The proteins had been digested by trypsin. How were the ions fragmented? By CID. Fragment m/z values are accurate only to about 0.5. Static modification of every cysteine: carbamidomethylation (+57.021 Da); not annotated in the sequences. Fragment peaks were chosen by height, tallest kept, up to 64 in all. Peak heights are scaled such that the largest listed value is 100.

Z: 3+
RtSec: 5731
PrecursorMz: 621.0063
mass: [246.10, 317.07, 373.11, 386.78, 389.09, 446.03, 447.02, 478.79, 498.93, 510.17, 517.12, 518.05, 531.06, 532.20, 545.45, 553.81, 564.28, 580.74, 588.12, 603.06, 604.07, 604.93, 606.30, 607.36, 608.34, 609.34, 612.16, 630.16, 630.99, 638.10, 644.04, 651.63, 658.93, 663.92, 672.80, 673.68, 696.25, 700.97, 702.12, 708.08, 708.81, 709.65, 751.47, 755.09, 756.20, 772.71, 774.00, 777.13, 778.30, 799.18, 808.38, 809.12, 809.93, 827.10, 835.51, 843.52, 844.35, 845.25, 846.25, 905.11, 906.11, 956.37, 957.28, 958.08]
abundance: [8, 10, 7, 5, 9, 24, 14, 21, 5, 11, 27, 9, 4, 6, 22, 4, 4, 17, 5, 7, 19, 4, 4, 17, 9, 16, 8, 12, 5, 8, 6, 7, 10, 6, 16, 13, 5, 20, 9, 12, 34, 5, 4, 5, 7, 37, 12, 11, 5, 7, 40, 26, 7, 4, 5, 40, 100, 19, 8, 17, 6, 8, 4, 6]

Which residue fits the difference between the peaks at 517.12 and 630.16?
Gap: 113.04 | Match: leucine or isoleucine (L/I) | Residue mass: 113.08

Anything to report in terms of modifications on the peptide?
Yes, as follows: oxidation on M11.

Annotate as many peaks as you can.
246.10: y2 | 317.07: y3 | 446.03: y4 | 517.12: y5 | 630.16: y6 | 777.13: y7 | 389.09: y7^2 | 905.11: y8 | 510.17: y9^2 | 545.45: y10^2 | 580.74: y11^2 | 588.12: b5 | 956.37: b9 | 478.79: b9^2 | 672.80: b12^2 | 708.81: b13^2 | 772.71: b14^2 | 808.38: b15^2 | 844.35: b16^2 | 612.16: y6-H2O | 607.36: b11-H2O^2 | 518.05: y5+i | 630.99: y6+i | 778.30: y7+i | 906.11: y8+i | 957.28: b9+i

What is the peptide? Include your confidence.
QAQFLLAAIQM[Oxidation]IAEAAR (98%)

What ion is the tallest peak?
The peak at m/z 844.35 belongs to b16^2, i.e. the first 16 residues (QAQFLLAAIQMIAEAA), charge 2+.